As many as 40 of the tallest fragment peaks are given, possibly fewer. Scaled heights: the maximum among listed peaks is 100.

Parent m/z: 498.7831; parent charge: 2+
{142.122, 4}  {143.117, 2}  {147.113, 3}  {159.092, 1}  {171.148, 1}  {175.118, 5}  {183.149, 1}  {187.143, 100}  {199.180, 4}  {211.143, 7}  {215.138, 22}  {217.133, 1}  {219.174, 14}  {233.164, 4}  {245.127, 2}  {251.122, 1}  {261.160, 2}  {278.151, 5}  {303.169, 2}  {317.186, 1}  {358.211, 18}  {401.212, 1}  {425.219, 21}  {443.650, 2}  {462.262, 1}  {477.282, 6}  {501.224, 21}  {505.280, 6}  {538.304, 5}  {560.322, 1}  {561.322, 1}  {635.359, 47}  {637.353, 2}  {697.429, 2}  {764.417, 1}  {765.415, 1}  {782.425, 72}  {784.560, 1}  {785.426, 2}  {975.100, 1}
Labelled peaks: 147.113 y1, 278.151 y2, 425.219 y3, 538.304 y4, 635.359 y5, 782.425 y6, 215.138 b2, 187.143 a2, 183.149 internal PL-CO, 211.143 internal PL, 217.133 internal FP-CO, 233.164 internal IF-CO, 245.127 internal FP, 261.160 internal IF, 358.211 internal IFP, 505.280 internal FPLF
Sequence: TIFPLFMK
How sure: almost certain, 99%
PTMs: none; Elemental formula: C50H77N9O10S; Theoretical neutral mass: 995.5514 Da; Mass error: +0.2 ppm; Share of listed intensity explained: 80%; Observed mass: 995.552 Da; Residues the ladder does not order: T1-I2

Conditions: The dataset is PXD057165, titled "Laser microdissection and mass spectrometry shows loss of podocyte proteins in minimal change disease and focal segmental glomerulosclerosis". Taxonomy: Homo sapiens. The sample: material: kidney glomeruli (laser-microdissected, FFPE biopsy); clinical group: membranous nephropathy. Proteins were subjected to digestion with trypsin. Data were collected on Q Exactive.